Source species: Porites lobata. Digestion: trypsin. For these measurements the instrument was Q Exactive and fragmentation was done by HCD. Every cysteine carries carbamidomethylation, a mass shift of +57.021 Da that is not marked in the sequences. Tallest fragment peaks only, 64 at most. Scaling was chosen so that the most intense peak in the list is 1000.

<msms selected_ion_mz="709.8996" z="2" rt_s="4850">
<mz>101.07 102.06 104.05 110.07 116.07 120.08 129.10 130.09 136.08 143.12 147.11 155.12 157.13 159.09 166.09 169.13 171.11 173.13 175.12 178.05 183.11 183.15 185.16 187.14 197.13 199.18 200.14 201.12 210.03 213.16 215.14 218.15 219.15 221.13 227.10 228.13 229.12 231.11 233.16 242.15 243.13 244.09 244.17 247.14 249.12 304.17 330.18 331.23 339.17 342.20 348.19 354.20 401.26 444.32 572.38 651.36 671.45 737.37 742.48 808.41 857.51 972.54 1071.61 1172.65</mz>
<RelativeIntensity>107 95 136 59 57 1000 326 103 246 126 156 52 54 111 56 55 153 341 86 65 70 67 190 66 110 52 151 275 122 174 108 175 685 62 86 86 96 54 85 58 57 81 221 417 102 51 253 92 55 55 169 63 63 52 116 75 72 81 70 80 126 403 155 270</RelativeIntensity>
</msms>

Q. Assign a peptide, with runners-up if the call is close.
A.
#1 VFTVDDAVQLIAK [near certain, 99%]

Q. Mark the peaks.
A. 120.08: Imm-F; 219.15: a2; 247.14: b2; 972.54: y9; 129.10: y1-H2O; 201.12: y2-NH3; 1172.65: y11; 330.18: b3-H2O; 218.15: y2; 348.19: b3; 147.11: y1; 1071.61: y10; 171.11: int AV; 200.14: y2-H2O; 143.12: int AV-CO; 857.51: y8; 572.38: y5; 101.07: Imm-Q; 130.09: y1-NH3; 249.12: int FT; 331.23: y3; 228.13: int VQ; 651.36: y12-H2O^2; 671.45: y6; 742.48: y7; 221.13: int FT-CO; 242.15: int QL; 231.11: int FT-H2O; 444.32: y4

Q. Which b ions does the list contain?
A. b2 and b3.

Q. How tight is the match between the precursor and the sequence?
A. Theoretical m/z 709.8981; mass error +2.1 ppm.

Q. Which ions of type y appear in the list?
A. y1, y2, y3, y4, y5, y6, y7, y8, y9, y10 and y11.

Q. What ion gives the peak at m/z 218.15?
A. For m/z 218.15, the assignment is y2: the last 2 residues (AK), charge 1+.